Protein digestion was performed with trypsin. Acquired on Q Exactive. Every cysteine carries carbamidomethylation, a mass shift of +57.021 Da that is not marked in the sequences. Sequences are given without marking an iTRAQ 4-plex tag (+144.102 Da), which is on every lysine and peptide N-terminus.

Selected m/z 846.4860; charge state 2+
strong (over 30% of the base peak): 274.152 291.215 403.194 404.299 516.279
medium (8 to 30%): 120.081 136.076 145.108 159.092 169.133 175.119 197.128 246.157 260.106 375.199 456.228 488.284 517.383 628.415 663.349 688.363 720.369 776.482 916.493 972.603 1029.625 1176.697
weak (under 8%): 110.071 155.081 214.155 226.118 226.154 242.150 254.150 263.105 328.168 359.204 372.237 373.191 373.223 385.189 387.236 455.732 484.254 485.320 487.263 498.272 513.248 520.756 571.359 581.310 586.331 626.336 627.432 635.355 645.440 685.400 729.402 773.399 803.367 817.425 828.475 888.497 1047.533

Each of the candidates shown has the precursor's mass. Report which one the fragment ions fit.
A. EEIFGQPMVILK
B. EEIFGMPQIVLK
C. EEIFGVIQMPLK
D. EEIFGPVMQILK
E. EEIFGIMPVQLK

D, EEIFGPVMQILK.

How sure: 99%
Peak labels: 291.215 (y1), 404.299 (y2), 517.383 (y3), 645.440 (y4), 776.482 (y5), 972.603 (y7), 1029.625 (y8), 1176.697 (y9), 274.152 (b1), 403.194 (b2), 516.279 (b3), 663.349 (b4), 720.369 (b5), 817.425 (b6), 916.493 (b7), 1047.533 (b8), 627.432 (y4-H2O), 628.415 (y4-NH3), 498.272 (b3-H2O), 246.157 (a1), 375.199 (a2), 488.284 (a3), 635.355 (a4), 888.497 (a7), 155.081 (internal GP), 169.133 (internal PV-CO), 197.128 (internal PV), 214.155 (internal QI-CO), 242.150 (internal QI), 254.150 (internal GPV), 260.106 (internal MQ), 328.168 (internal PVM), 373.191 (internal MQI), 385.189 (internal GPVM), 456.228 (internal PVMQ), 120.081 (imm. F), 145.108 (tag ion)